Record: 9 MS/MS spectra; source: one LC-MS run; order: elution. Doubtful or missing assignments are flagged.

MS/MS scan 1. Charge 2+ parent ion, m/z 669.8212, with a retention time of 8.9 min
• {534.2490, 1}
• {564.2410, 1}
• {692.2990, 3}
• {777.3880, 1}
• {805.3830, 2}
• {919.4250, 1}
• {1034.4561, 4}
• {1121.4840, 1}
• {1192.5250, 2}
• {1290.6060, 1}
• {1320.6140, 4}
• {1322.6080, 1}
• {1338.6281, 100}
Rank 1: (+27.99)-SREYQLNDSAK, 25%; or S(+27.99)REYQLNDSAK, 5%
The fragments leave the site open.
Peak identities (top candidate):
534.2490,y5+
564.2410,b4+
692.2990,b5+
777.3880,a6+
805.3830,b6+
919.4250,b7+
1034.4561,b8+
1121.4840,b9+
1192.5250,b10+
1338.6281,prec+

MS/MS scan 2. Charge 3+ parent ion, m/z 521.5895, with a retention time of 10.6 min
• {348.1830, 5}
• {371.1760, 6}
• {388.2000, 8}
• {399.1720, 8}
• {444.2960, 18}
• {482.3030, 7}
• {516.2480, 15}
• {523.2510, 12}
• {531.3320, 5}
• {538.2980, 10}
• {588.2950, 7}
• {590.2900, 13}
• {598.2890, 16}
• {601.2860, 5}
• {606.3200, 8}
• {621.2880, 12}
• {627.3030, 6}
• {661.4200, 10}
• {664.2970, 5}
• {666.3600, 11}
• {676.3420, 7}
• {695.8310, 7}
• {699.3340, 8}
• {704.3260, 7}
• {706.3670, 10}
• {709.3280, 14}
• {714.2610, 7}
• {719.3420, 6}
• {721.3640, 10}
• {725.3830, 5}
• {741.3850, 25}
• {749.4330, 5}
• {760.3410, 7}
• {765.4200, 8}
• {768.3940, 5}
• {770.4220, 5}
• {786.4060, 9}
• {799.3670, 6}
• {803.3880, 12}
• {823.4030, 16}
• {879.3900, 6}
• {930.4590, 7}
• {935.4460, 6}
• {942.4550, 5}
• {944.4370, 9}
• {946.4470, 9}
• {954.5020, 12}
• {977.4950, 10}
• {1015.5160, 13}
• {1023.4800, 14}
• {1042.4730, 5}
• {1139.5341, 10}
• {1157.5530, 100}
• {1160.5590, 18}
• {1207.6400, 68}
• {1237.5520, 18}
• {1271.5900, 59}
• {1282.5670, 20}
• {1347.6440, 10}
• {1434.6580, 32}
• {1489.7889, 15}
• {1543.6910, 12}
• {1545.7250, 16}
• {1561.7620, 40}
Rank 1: KYNPTW(+31.99)HC(+57.02)IVGR, 30%
Peak identities:
388.2000,b3-H2O+
444.2960,y4+
627.3030,y10-H2O++
709.3280,y11-NH3++
741.3850,y6+
1042.4730,y8-H2O+
1139.5341,y9-H2O+
1157.5530,y9+
1271.5900,y10+
1434.6580,y11+

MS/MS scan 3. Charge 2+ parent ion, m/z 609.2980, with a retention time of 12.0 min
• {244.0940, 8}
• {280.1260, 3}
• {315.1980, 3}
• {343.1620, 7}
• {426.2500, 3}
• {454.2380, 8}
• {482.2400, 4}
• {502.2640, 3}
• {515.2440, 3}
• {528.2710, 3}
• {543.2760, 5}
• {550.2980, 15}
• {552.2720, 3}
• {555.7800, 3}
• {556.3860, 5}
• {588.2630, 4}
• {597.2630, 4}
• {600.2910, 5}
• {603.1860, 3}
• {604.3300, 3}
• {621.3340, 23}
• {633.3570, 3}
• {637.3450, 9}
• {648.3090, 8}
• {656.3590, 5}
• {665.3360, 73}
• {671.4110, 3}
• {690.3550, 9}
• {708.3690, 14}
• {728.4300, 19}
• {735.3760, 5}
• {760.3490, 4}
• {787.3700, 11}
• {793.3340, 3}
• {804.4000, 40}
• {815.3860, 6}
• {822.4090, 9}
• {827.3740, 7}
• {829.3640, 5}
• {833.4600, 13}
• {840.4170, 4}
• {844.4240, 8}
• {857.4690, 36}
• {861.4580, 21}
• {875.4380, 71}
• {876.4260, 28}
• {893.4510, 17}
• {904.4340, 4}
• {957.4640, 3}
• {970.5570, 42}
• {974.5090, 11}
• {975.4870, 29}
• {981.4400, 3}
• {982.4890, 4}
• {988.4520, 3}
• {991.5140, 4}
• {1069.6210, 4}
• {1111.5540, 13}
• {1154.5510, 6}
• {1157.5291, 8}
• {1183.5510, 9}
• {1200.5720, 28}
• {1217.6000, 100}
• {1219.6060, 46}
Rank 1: not identified

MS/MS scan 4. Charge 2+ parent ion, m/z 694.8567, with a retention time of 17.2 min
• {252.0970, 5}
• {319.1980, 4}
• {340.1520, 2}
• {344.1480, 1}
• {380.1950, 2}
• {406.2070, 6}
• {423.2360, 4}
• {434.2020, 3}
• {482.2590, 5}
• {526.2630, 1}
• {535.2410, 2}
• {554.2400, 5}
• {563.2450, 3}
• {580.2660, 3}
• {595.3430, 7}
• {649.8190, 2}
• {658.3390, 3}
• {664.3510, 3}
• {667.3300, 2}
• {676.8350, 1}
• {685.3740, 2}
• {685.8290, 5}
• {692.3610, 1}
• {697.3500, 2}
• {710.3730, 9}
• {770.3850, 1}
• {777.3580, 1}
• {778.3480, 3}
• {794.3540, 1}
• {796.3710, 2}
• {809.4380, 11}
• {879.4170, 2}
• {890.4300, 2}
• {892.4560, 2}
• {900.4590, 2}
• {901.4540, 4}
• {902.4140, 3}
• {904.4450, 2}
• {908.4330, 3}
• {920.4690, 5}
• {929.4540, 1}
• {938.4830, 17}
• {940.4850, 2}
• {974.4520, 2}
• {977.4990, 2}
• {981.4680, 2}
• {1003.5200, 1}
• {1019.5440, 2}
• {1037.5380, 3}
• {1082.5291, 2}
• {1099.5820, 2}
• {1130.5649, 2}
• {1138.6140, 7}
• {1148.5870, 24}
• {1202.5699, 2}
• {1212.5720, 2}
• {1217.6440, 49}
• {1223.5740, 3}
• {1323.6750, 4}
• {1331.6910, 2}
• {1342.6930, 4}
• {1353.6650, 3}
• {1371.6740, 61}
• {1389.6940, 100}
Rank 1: GNPT(-18.01)VEVDLYTAK, 85%
Peak identities:
252.0970,b3-NH3+
319.1980,y3+
434.2020,b5-NH3+
482.2590,y4+
563.2450,b6-NH3+
580.2660,b6+
595.3430,y5+
692.3610,y6-H2O+
710.3730,y6+
794.3540,b8+
809.4380,y7+
890.4300,b9-NH3+
920.4690,y8-H2O+
938.4830,y8+
1019.5440,y9-H2O+
1037.5380,y9+
1217.6440,y11+
1331.6910,y12+

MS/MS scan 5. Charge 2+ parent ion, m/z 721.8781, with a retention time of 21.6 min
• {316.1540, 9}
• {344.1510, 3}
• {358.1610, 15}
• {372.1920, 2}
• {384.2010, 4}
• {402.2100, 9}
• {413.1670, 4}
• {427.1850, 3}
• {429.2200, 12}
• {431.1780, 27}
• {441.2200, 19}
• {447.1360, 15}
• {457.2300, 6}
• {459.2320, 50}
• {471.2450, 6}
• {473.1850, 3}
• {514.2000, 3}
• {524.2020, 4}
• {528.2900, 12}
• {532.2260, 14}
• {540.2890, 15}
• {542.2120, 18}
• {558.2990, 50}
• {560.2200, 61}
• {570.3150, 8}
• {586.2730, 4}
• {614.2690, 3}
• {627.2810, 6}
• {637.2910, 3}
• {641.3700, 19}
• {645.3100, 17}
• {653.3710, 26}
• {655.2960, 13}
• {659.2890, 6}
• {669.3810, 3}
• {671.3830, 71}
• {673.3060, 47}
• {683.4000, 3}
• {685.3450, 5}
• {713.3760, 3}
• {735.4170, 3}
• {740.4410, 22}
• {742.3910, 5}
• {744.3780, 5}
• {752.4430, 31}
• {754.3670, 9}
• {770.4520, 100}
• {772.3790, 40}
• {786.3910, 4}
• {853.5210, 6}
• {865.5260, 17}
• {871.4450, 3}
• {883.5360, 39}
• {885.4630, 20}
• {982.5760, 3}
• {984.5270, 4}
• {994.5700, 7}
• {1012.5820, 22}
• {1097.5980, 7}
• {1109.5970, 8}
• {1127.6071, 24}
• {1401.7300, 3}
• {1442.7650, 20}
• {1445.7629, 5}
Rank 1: SDIDEIVLVGGST(-18.01)R, 50%; or SDIDEIVLVGGS(-18.01)TR, 35%
The fragments leave the site open.
Peak identities (top candidate):
316.1540,b3+
358.1610,internal IDE
384.2010,y4-H2O+
402.2100,y4+
413.1670,b4-H2O+
431.1780,b4+
441.2200,y5-H2O+
457.2300,internal DEIV
459.2320,y5+
471.2450,internal IDEI
473.1850,internal DIDE
532.2260,a5+
540.2890,y6-H2O+
542.2120,b5-H2O+
558.2990,y6+
560.2200,b5+
645.3100,a6+
653.3710,y7-H2O+
655.2960,b6-H2O+
671.3830,y7+
673.3060,b6+
744.3780,a7+
752.4430,y8-H2O+
754.3670,b7-H2O+
770.4520,y8+
772.3790,b7+
865.5260,y9-H2O+
883.5360,y9+
885.4630,b8+
984.5270,b9+
994.5700,y10-H2O+
1012.5820,y10+
1109.5970,y11-H2O+
1127.6071,y11+

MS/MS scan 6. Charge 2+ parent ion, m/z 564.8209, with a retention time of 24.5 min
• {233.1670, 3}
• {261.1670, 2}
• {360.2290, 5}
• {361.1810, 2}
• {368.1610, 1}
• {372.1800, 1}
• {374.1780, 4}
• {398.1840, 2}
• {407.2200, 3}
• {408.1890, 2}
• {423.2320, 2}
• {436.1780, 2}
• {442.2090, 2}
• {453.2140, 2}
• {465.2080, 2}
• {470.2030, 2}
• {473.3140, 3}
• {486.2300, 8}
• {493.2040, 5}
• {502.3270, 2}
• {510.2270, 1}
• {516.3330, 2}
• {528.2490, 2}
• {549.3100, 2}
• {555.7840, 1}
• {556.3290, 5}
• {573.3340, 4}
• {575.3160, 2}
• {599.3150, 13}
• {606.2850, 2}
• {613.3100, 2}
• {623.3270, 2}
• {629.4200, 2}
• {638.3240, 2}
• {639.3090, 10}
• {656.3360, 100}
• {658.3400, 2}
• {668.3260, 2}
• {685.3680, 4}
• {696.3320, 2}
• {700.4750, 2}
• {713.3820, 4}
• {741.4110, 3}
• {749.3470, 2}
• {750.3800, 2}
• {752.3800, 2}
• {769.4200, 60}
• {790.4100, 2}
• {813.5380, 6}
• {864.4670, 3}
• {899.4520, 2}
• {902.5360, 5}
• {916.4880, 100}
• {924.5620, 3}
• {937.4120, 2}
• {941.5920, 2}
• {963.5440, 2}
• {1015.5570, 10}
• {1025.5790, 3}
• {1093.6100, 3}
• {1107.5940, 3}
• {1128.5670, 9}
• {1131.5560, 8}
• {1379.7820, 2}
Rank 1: LVFLGLD(-18.01)NAGK, 85%
Peak identities:
360.2290,b3+
473.3140,b4+
486.2300,y5+
599.3150,y6+
638.3240,y7-H2O+
639.3090,y7-NH3+
656.3360,y7+
769.4200,y8+
916.4880,y9+
1015.5570,y10+

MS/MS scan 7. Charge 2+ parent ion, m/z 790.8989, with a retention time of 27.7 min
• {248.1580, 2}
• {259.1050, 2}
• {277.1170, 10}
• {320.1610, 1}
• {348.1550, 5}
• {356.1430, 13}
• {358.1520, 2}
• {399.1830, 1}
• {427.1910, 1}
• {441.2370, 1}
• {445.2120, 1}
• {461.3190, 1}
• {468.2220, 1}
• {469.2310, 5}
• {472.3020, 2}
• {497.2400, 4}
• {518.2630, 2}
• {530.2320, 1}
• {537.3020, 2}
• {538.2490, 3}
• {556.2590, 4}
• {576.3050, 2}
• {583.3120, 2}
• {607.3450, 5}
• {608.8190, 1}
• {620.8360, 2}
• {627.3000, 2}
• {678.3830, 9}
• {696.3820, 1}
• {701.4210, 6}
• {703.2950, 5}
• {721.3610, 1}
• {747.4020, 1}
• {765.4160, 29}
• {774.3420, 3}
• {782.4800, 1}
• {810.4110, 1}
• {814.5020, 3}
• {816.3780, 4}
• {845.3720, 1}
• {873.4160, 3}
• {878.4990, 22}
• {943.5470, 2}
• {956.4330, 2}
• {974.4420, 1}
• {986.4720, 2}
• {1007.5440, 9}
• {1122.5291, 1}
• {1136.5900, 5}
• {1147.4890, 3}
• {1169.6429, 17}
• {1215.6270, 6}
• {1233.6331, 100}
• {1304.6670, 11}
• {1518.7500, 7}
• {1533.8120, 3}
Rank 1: (+27.99)-TFAPEEISAM(+15.99)VLTK, 85%
Peak identities:
248.1580,y2+
259.1050,b2-H2O+
277.1170,b2+
320.1610,a3+
348.1550,b3+
356.1430,internal PEE
427.1910,b4-H2O+
445.2120,b4+
469.2310,internal PEEI
556.2590,internal PEEIS
607.3450,y5+
608.8190,y11-NH3++
627.3000,internal PEEISA
678.3830,y6+
701.4210,y7-CH4SO+
703.2950,b6+
747.4020,y7-H2O+
765.4160,y7+
814.5020,y8-CH4SO+
816.3780,b7+
878.4990,y8+
943.5470,y9-CH4SO+
956.4330,b9-H2O+
974.4420,b9+
1007.5440,y9+
1136.5900,y10+
1169.6429,y11-CH4SO+
1215.6270,y11-H2O+
1233.6331,y11+
1304.6670,y12+

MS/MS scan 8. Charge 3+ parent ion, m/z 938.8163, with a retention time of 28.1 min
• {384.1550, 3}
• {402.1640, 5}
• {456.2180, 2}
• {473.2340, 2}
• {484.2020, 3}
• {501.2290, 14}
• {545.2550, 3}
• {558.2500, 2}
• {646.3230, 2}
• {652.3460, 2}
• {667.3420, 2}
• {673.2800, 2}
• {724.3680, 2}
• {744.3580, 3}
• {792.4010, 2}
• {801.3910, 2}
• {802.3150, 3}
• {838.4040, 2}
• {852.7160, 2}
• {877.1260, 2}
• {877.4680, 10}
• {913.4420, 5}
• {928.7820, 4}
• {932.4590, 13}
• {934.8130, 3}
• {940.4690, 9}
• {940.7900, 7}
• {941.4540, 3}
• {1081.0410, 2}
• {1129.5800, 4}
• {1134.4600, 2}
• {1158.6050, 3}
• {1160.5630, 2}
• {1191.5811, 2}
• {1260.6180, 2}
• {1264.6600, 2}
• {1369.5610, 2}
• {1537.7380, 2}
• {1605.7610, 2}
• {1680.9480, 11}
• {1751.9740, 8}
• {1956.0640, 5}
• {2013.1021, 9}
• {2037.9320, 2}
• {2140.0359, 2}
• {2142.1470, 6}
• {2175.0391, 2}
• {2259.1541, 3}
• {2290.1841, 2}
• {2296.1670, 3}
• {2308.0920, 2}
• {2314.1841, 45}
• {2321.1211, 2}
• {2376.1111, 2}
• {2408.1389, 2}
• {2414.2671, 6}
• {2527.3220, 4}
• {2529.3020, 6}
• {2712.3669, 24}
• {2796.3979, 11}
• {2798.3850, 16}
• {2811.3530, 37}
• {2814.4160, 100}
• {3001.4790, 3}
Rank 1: DATNVGDEGGFAPNILENK(+57.02)EALELLK, 15%; or DATNVGDEGGFAPNILENKE(+57.02)ALELLK, 10%; or DATNVGDEGGFAPNILE(+57.02)NKEALELLK, 5%; or DATNVGDEGGFAPNILENKEALE(+57.02)LLK, 5%
The fragments leave the site open.
Peak identities (top candidate):
384.1550,b4-H2O+
402.1640,b4+
473.2340,a5+
484.2020,b5-NH3+
501.2290,b5+
558.2500,b6+
673.2800,b7+
802.3150,b8+
1134.4600,b12+
1680.9480,y14+
1751.9740,y15+
1956.0640,y17+
2013.1021,y18+
2142.1470,y19+
2296.1670,y21-H2O+
2314.1841,y21+
2527.3220,y23+
2814.4160,prec+

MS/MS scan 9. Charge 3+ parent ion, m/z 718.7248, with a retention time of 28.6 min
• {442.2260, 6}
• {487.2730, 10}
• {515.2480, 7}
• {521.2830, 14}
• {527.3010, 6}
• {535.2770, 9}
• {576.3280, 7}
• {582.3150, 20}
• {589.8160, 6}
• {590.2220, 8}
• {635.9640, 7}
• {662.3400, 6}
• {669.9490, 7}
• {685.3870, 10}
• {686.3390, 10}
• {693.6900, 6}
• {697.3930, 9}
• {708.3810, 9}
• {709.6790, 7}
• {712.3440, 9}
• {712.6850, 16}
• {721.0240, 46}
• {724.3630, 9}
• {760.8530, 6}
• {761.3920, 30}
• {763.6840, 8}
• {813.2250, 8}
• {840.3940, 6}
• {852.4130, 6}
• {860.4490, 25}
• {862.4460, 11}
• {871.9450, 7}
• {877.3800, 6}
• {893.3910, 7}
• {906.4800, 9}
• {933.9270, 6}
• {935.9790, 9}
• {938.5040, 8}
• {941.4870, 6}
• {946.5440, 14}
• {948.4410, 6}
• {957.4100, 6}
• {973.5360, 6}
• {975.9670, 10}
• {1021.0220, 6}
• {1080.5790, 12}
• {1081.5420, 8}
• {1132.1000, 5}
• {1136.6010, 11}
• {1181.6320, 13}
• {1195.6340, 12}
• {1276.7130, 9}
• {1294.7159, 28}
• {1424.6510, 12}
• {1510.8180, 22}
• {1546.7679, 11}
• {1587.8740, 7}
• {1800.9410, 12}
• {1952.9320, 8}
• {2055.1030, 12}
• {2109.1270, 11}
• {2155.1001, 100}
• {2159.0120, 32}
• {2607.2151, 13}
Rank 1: VYSPH(+57.02)VLNLTLVDLPGMTK, 35%
Peak identities:
487.2730,y9++
521.2830,internal H(+57.02)VLN
582.3150,b10-H2O++
697.3930,b12++
761.3920,y7+
860.4490,y8+
973.5360,y9+
1080.5790,b9+
1181.6320,b10+
1276.7130,b11-H2O+
1294.7159,b11+
2055.1030,y18+

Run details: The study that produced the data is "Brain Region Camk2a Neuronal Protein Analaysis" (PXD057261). The biological source of the sample is Mus musculus. Brain tissue sonicated in urea/SDS lysis buffer, lipid and nucleic acid removal, pre-clearing, enrichment of azide-labelled proteins on DBCO agarose beads, digestion, desalting; nanoElute C18 25 cm, 32 min gradient, timsTOF Pro DDA-PASEF. Digestion of the proteins employed trypsin. Acquisition was done on timsTOF Pro.